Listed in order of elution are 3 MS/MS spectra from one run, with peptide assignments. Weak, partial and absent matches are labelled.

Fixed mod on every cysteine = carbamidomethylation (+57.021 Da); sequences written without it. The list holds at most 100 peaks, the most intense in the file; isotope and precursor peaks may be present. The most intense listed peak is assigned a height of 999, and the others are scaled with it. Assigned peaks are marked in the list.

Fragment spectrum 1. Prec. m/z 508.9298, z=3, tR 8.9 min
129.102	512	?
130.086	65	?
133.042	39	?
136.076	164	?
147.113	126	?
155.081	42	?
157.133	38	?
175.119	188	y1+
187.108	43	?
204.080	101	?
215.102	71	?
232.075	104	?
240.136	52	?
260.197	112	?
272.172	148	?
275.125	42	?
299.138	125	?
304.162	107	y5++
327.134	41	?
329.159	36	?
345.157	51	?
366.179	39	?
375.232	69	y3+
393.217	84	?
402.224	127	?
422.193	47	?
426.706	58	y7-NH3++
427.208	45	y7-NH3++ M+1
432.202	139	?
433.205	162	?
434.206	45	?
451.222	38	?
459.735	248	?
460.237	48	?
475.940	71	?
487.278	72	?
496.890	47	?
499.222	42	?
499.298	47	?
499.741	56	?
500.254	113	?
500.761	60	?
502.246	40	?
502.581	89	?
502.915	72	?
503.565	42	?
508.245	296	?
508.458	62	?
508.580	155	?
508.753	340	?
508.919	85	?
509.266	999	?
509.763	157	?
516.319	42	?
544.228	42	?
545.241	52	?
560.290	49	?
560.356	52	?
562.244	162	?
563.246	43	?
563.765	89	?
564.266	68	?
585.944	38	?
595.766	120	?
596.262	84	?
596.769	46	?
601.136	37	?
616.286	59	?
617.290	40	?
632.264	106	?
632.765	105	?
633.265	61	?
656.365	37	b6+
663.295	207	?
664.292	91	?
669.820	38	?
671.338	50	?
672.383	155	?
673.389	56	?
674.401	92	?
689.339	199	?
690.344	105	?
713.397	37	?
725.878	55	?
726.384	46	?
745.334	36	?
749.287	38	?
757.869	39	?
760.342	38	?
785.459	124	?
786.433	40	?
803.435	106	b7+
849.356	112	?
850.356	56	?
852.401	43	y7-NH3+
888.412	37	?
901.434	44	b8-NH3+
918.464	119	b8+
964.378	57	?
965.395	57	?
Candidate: LQVISDFDMTLSR, possible
Precursor neutral mass: 1523.768 Da

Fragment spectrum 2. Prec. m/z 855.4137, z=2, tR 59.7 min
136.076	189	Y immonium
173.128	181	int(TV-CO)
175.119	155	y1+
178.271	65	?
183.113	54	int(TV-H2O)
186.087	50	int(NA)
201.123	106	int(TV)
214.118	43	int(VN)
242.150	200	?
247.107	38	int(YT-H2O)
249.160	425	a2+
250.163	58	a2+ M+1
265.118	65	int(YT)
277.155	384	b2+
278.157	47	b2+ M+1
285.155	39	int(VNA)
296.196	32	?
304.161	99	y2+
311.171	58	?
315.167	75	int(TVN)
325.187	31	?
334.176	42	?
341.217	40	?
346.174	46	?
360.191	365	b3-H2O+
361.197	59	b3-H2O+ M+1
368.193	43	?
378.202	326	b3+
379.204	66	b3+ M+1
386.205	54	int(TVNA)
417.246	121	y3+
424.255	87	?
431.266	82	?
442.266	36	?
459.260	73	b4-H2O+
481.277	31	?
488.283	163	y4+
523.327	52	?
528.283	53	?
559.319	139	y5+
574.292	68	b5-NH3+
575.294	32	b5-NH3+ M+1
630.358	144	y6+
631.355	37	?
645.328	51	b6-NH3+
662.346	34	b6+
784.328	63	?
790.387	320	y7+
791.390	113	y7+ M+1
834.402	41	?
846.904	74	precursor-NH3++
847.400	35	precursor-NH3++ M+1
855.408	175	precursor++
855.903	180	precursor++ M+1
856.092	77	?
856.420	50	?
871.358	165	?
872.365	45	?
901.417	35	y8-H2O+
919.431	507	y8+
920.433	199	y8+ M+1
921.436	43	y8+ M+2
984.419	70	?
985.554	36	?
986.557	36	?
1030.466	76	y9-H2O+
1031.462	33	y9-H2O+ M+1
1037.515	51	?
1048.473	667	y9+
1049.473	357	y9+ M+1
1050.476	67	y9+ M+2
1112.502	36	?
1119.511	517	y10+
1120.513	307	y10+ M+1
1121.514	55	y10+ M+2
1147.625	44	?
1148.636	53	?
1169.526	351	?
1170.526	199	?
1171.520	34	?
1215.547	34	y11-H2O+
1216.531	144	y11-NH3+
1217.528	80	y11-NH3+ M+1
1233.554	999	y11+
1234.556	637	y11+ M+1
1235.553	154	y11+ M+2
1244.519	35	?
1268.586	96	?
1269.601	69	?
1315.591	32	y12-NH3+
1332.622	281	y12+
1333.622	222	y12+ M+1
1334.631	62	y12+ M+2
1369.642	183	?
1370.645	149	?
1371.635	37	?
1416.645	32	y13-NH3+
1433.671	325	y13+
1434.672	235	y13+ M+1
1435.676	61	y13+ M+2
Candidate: LYTVNAEECAAALER, confident
Monoisotopic mass: 1708.8090 Da
Intensity explained: 79%
Bond coverage: 13 of 14
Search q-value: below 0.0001
Precursor neutral mass: 1708.813 Da
Looks chimeric with: GALVTVGQLSCYDQAK (2+), giving 242.150 is b3+; 341.217 is b4+; 442.266 is b5+; 784.328 is y6+; 871.358 is y7+; 1112.502 is y9+; 1169.526 is y10+; 1268.586 is y11+; 1369.642 is y12+

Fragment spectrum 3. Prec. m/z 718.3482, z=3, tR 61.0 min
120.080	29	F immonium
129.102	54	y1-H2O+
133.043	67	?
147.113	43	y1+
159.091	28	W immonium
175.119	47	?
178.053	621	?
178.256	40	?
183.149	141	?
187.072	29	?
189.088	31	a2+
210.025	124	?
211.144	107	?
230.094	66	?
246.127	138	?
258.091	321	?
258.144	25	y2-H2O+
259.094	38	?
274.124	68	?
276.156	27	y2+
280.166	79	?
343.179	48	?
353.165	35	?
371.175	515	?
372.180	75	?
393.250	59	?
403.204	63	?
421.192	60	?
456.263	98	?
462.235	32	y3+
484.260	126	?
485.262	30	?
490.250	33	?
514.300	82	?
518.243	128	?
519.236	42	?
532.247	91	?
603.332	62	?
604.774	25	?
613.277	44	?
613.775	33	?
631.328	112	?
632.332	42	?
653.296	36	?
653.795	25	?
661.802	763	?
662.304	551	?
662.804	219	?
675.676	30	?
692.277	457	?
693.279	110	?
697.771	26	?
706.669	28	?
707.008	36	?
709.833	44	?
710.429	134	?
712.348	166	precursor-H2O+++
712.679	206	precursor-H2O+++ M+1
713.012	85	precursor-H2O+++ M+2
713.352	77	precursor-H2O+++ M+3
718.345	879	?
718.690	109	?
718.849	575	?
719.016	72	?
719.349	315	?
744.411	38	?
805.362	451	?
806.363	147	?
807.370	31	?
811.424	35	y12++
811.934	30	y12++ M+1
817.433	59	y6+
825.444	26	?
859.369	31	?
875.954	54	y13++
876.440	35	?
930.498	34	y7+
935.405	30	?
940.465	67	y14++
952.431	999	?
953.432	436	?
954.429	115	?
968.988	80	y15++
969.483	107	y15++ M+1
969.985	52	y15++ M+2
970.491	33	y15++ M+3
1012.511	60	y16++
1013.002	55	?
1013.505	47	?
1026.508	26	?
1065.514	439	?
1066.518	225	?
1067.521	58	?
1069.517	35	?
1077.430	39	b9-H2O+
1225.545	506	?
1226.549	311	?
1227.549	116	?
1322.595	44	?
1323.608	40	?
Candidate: ESGEEFRMEKLNQLWEK, probable
Monoisotopic mass: 2152.0259 Da
Intensity explained: 11%
Bond coverage: 10 of 16
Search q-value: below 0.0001
Precursor neutral mass: 2152.023 Da
Looks chimeric with: LPCIFICENNR (2+), giving 175.119 is y1+; 211.144 is b2+; 371.175 is b3+; 403.204 is y3+; 484.260 is b4+; 532.247 is y4+; 631.328 is b5+; 692.277 is y5+; 744.411 is b6+; 805.362 is y6+; 952.431 is y7+; 1065.514 is y8+; 1225.545 is y9+; 1322.595 is y10+

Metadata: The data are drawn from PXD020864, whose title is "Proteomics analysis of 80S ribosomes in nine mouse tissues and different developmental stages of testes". The sample originates from Mus musculus. Sample details: material: kidney; time: adult; extract: 80S ribosome (monosome) proteins. The proteins had been digested by trypsin. Fragmentation was carried out by HCD, with Orbitrap Fusion Lumos as the instrument.